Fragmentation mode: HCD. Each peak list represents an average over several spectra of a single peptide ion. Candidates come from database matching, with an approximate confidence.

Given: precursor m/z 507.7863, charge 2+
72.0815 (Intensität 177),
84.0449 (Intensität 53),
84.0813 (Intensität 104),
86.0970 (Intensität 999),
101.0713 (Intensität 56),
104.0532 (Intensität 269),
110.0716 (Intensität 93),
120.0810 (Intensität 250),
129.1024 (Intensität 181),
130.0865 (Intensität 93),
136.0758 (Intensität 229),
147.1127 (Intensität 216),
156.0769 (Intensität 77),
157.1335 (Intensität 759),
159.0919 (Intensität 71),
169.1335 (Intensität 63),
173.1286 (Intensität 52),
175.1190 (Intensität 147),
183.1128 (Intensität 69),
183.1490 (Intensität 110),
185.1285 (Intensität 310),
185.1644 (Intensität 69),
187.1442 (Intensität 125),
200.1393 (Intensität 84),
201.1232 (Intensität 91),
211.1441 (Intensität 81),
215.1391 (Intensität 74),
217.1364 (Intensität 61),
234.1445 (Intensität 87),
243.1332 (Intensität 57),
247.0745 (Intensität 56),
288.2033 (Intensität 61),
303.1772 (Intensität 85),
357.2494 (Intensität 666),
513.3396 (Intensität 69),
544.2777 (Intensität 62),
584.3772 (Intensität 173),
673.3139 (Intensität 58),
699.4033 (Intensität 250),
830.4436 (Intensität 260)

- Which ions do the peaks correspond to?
  y1 +K at 147.1127 | y3 +PI at 357.2494 | y5 +GV at 513.3396 | y6 +A at 584.3772 | y7 +D at 699.4033 | y8 +M at 830.4436 | b2 +AL at 185.1285 | y1-H2O at 129.1024 | y1-NH3 at 130.0865 | a2 at 157.1335 | internal-PI-CO at 183.1490 | internal-PI at 211.1441 | internal-MD at 247.0745 | Imm-V at 72.0815 | Imm-K-NH3 at 84.0813 | Imm-L/I at 86.0970 | Imm-M at 104.0532

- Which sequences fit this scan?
  ALMDAGVPIK 0.99

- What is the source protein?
  Polyribonucleotide nucleotidyltransferase (pnp, P05055), residues 449 to 458.

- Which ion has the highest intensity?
  Peak at m/z 86.0970, assigned Imm-L/I: the immonium ion of leucine or isoleucine.

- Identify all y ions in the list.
  y1, y3, y5, y6, y7 and y8.